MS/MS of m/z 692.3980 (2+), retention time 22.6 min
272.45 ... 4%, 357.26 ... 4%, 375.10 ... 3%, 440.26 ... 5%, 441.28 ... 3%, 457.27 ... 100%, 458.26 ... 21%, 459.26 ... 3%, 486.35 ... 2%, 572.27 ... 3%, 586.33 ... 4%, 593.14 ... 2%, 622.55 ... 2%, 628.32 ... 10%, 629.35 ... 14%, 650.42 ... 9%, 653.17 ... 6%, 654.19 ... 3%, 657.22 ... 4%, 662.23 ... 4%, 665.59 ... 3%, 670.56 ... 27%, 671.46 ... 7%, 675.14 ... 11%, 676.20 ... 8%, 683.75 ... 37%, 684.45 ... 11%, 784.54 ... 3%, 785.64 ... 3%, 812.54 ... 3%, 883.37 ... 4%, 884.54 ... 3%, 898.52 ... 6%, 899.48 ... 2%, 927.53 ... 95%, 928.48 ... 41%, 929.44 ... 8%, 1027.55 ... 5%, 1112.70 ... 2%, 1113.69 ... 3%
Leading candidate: TVRENIVDGKPR
Estimated probability: 0.99
Chemical formula: C58H102N20O19
Calculated mass: 1382.7630 Da
Mass error: +13.3 ppm
Intensity explained: 62%
Cleavages seen: 5 of 11
Residues whose order the peaks leave open: T1-R3, N5-V7, G9-K10, P11-R12
Labelled peaks: 457.27 y4 | 898.52 y8 | 1027.55 y9 | 357.26 b3 | 486.35 b4 | 812.54 b7 | 927.53 b8 | 1112.70 b10 | 440.26 y4-NH3 | 683.75 precursor-H2O²⁺ | 899.48 y8 isotope | 928.48 b8 isotope

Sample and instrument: Sample details: organism: Azotobacter chroococcum; strain: NCIMB 8003; material: cells. Proteolysis: trypsin. Acquisition details: instrument Orbitrap Fusion, fragmentation CID. The fragment scans are low resolution (about ±0.5 m/z).